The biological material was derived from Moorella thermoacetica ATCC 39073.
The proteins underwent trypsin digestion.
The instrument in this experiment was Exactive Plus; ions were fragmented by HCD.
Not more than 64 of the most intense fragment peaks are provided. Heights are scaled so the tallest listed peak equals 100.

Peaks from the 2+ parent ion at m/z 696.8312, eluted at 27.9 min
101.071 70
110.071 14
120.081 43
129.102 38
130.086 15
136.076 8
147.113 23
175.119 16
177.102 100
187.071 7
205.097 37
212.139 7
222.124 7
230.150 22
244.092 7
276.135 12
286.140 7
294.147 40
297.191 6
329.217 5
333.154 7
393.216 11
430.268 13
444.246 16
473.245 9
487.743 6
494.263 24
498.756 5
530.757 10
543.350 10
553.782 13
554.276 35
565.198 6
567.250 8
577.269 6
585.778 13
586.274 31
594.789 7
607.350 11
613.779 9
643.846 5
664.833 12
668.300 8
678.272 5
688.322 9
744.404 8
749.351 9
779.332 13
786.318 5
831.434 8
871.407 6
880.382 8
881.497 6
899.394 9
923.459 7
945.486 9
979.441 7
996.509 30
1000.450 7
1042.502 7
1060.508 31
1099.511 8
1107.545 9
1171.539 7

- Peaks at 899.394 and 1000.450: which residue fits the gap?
  The distance between the peaks is 101.056, which fits the residue mass of threonine (T), 101.048.

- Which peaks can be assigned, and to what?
  101.07 = Q immonium, 110.07 = H immonium, 120.08 = F immonium, 129.10 = y(1)-18, 130.09 = y(1)-17, 147.11 = y(1), 177.10 = a(2), 205.10 = b(2), 230.15 = y(2)-64, 244.09 = internal-QD, 276.14 = y(2)-18, 294.15 = y(2), 329.22 = y(3)-64, 333.15 = b(3), 393.22 = y(3), 430.27 = y(4)-64, 473.25 = y(8)^2, 494.26 = y(4), 498.76 = y(9)-64^2, 530.76 = y(9)^2, 543.35 = y(5)-64, 585.78 = y(10)-18^2, 586.27 = y(10)-17^2, 594.79 = y(10)^2, 607.35 = y(5), 664.83 = precursor-64^2, 688.32 = precursor-17^2, 744.40 = y(6), 786.32 = b(7), 831.43 = y(7), 871.41 = a(8), 899.39 = b(8), 945.49 = y(8), 996.51 = y(9)-64, 1000.45 = b(9), 1042.50 = y(9)-18, 1060.51 = y(9), 1099.51 = b(10), 1171.54 = y(10)-17

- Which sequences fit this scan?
  GFQDNSHLTVM(ox)K, 99%